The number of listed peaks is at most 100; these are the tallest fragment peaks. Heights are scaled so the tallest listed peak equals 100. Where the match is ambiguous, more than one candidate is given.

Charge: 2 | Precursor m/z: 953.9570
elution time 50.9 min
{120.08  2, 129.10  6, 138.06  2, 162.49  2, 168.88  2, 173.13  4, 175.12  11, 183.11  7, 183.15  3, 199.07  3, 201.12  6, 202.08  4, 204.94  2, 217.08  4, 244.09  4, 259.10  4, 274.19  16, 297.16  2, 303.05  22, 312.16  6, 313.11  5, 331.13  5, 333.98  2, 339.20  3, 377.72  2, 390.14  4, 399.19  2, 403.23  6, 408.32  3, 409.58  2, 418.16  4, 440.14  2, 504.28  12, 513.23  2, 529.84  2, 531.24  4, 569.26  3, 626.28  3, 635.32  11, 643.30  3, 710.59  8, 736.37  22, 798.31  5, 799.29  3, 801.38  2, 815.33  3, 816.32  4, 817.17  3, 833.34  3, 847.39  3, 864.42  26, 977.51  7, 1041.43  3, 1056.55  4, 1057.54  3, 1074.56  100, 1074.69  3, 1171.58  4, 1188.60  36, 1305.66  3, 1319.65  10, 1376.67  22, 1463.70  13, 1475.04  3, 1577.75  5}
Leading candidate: LSENSGMNPIQTMTEVR [0.99]
Modifications: none
Formula: C77H131N23O29S2
Calculated mass: 1905.8924 Da
Precursor mass error: +3.7 ppm
Cleavages seen: 15 of 16
Observed mass: 1905.899 Da
Order taken from the database: L1-S2
Peak identities: 173.13: a_2, 175.12: y_1, 183.11: b_2-H2O, 199.07: int. SE-H2O, 201.12: b_2, 202.08: int. NS, 217.08: int. SE, 244.09: int. EN, 259.10: int. NSG, 274.19: y_2, 312.16: b_3-H2O, 313.11: int. SEN-H2O, 331.13: int. SEN, 339.20: int. PIQ, 390.14: int. NSGM, 403.23: y_3, 418.16: int. SENS, 504.28: y_4, 513.23: b_5-H2O, 531.24: b_5, 635.32: y_5, 736.37: y_6, 815.33: b_8-H2O, 816.32: b_8-NH3, 833.34: b_8, 847.39: y_7-NH3, 864.42: y_7, 977.51: y_8, 1056.55: y_9-H2O, 1057.54: y_9-NH3, 1074.56: y_9, 1171.58: y_10-NH3, 1188.60: y_10, 1319.65: y_11, 1376.67: y_12, 1463.70: y_13, 1577.75: y_14

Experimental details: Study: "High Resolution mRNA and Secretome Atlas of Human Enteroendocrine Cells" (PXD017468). Source species: Homo sapiens. Proteins were digested with trypsin. Run on Q Exactive HF, fragmented with HCD.